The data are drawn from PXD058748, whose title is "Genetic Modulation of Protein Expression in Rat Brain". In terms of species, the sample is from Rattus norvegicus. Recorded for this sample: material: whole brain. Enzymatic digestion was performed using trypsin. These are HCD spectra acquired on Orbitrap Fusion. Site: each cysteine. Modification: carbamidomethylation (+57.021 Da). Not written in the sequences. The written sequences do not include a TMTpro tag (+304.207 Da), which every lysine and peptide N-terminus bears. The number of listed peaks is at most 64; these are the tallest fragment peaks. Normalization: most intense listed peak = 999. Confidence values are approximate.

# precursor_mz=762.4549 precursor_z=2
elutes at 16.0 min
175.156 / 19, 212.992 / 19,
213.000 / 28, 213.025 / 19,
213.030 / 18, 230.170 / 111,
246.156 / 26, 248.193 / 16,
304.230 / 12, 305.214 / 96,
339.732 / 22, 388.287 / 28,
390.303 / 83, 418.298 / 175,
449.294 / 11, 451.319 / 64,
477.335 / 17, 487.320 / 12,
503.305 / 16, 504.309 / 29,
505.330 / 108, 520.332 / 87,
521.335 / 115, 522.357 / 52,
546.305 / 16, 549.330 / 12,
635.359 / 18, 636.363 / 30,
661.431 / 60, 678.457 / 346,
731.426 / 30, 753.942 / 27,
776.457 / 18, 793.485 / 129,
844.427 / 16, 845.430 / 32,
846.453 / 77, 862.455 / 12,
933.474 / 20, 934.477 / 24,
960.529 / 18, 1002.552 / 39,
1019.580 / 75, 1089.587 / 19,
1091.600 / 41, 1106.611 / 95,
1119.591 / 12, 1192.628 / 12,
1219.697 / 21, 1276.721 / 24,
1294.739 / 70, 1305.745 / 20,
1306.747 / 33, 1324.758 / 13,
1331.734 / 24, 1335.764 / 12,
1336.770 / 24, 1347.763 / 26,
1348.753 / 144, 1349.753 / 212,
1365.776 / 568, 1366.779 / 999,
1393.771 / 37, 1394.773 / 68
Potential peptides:
1) LSPEDRAK | very high
Formula: C54[13C]14H116N14[15N]4O20
Mass error: -0.8 ppm
Backbone bonds with an ion: 6 of 7
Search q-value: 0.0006
Organism: Rattus norvegicus
Assignments:
y3: 678.457
b1: 418.298
y4: 793.485
b2: 505.330
whole tag: 305.214
y7: 1106.611
a1: 390.303
b5: 846.453
y6: 1019.580
y1: 451.319
y3-NH3: 661.431
y2: 522.357
b6: 1002.552
b4: 731.426
precursor-NH3^2: 753.942
y7-NH3: 1089.587
y4-NH3: 776.457
a2: 477.335
b2-H2O: 487.320